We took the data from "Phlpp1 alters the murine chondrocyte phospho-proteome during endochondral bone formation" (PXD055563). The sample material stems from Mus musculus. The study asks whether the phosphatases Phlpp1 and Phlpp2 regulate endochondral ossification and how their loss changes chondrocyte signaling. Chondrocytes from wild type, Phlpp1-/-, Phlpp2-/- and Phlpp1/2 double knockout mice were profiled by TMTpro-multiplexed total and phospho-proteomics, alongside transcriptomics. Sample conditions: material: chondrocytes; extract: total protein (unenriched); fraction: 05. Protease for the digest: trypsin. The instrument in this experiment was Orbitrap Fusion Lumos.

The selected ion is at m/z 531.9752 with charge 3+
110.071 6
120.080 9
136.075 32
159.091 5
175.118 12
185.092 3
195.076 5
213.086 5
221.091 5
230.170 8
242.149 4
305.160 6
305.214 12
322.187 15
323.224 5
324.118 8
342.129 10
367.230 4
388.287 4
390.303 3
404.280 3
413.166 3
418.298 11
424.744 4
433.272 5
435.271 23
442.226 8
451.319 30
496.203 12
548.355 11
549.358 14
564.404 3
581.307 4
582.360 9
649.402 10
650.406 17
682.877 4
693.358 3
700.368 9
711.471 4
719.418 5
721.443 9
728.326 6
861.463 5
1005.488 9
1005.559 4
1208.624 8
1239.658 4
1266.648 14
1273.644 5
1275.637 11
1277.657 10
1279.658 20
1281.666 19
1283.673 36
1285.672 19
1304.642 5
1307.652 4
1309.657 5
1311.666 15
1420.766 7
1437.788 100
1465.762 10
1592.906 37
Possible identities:
1) (+304.21)-QLAEDFLK(+304.21) and a sodium ion in place of a proton (+21.982 Da), position not fixed by the fragments | 0.40
Observed mass: 1592.904 Da
Peak assignments:
- 120.080: Imm-F
- 305.214: whole tag
- 424.744: y(4)++
- 433.272: b(1)
- 451.319: y(1)
- 564.404: y(2)
- 711.471: y(3)